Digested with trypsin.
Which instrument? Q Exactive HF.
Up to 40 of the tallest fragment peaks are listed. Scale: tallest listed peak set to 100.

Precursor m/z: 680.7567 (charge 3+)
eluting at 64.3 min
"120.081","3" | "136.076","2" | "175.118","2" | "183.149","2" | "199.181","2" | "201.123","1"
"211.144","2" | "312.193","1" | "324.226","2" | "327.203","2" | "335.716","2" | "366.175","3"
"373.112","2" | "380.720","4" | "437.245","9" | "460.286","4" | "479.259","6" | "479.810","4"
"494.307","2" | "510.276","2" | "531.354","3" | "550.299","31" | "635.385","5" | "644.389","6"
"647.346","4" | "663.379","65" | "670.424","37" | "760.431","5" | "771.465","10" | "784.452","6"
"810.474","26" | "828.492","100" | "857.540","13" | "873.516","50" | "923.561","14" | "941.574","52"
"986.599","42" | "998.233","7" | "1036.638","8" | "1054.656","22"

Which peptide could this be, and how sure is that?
{"IDHLAIPLLILGTPLTAIR": "high, 99%"}

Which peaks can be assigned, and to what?
175.118 (y(1)); 183.149 (int IP-CO); 201.123 (a(2)); 211.144 (int IP); 312.193 (int TPL); 324.226 (int IPL); 327.203 (y(6)-NH3 2+); 335.716 (y(6) 2+); 366.175 (b(3)); 380.720 (b(7) 2+); 460.286 (y(4)); 479.259 (b(4)); 550.299 (b(5)); 635.385 (a(6)); 663.379 (b(6)); 670.424 (y(6)); 760.431 (b(7)); 771.465 (y(7)); 810.474 (y(8)-H2O); 828.492 (y(8)); 873.516 (b(8)); 923.561 (y(9)-H2O); 941.574 (y(9)); 986.599 (b(9)); 1036.638 (y(10)-H2O); 1054.656 (y(10))

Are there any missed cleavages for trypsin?
No missed sites.

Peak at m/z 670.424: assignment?
The signal at m/z 670.424 corresponds to y(6), namely the last 6 residues (PLTAIR), charge 1+.

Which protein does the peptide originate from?
Uncharacterized protein (PPAR00522_LOCUS14088, A0A7S0V3J3, Polytomella parva), residues 102 to 120.